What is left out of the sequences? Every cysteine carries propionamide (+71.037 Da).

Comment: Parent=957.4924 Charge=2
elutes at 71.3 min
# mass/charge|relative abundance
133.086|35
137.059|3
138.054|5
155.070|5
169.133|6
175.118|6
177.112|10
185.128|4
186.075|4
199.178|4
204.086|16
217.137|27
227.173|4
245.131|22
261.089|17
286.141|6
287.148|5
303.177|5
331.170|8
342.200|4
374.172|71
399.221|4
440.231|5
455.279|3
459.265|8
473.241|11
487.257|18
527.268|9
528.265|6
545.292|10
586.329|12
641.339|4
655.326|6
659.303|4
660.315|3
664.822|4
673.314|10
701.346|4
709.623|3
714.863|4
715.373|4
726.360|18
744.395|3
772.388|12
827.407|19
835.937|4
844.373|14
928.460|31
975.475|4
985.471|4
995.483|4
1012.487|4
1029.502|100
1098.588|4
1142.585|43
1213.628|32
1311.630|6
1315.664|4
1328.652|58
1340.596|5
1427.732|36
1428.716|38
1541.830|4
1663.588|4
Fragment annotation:
| m/z | ion |
|---|---|
| 175.118 | y1 |
| 303.177 | y2 |
| 440.231 | y3 |
| 527.268 | y4 |
| 655.326 | y5 |
| 726.360 | y6 |
| 827.407 | y7 |
| 928.460 | y8 |
| 1029.502 | y9 |
| 1142.585 | y10 |
| 1213.628 | y11 |
| 1328.652 | y12 |
| 664.822 | y12++ |
| 1427.732 | y13 |
| 245.131 | b2 |
| 374.172 | b3 |
| 487.257 | b4 |
| 586.329 | b5 |
| 701.346 | b6 |
| 772.388 | b7 |
| 1012.487 | y9-NH3 |
| 1311.630 | y12-NH3 |
| 217.137 | a2 |
| 459.265 | a4 |
| 744.395 | a7 |
| 185.128 | internal AI |
| 261.089 | internal ME |
| 286.141 | internal VDA |
| 342.200 | internal EIV |
| 399.221 | internal IVDA |
| 473.241 | internal MEIV |
Suggested sequence: IMEIVDAITTTAQSHQR (confident)
Modified residues: none; Monoisotopic mass: 1912.9677 Da; Precursor error: +1.4 ppm; Bond coverage: 15 of 16; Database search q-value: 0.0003; Organism: Homo sapiens; Order not fixed by the main ion series: I1-M2

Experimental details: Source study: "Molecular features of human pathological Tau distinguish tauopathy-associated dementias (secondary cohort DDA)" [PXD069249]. The biological source of the sample is Homo sapiens. Recorded for this sample: material: brain tissue, Brodmann area 39; extract: sarkosyl-insoluble fraction; clinical group: Pick's disease. The peptides result from digestion with trypsin. MS2 spectra: HCD, acquired on Q Exactive HF.